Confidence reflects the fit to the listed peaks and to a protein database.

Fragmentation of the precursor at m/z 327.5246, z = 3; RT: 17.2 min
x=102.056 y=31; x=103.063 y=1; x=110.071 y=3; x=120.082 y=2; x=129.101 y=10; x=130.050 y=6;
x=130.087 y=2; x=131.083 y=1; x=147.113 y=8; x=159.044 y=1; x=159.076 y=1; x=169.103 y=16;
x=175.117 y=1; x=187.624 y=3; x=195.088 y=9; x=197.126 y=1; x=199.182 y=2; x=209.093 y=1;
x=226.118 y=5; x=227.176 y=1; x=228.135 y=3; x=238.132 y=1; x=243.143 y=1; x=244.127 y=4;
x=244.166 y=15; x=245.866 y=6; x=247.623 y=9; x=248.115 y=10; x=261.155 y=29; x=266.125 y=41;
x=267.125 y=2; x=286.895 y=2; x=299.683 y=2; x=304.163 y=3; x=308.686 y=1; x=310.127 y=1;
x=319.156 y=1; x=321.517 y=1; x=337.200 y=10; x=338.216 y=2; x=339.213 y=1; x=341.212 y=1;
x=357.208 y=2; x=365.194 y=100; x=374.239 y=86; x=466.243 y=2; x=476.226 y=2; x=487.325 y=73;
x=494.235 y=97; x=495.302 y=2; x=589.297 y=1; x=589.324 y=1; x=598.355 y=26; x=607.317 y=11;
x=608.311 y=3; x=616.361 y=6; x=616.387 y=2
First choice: HGAVELLNK 0.99
Modified residues: none | Mass error: +7.0 ppm | Cleavages seen: 7 of 8 | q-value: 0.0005
Interpreted peaks: 147.113 (y1+ +K), 261.155 (y2+ +N), 131.083 (y2++), 374.239 (y3+ +L), 187.624 (y3++), 487.325 (y4+ +L), 244.166 (y4++), 616.361 (y5+ +E), 308.686 (y5++), 195.088 (b2+ +HG), 266.125 (b3+ +A), 365.194 (b4+ +V), 494.235 (b5+ +E), 247.623 (b5++), 607.317 (b6+ +L), 304.163 (b6++), 129.101 (y1-H2O+), 130.087 (y1-NH3+), 243.143 (y2-H2O+), 244.127 (y2-NH3+), 357.208 (y3-NH3+), 598.355 (y5-H2O+), 299.683 (y5-H2O++), 248.115 (b3-H2O+), 476.226 (b5-H2O+), 238.132 (a3+), 337.200 (a4+), 466.243 (a5+), 321.517 (parent-H2O+++), 199.182 (int. LL-CO), 227.176 (int. LL), 228.135 (int. LN), 102.056 (imm E), 110.071 (imm H)

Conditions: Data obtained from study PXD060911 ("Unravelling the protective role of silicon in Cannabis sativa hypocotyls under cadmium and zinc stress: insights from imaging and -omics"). This sample is of Cannabis sativa origin. About 50 mg hypocotyl lysed (PreOmics iST), homogenized, sequentially extracted into 3 cell wall protein fractions, Bradford quantified, 50 µg digested (iST); nanoLC (Eksigent NanoLC-425) coupled to TripleTOF 6600+. Experimental condition: material: hypocotyl; treatment: cadmium + silicon. Protein cleavage by trypsin. Fragmentation was carried out by CID, with TripleTOF 6600 as the instrument.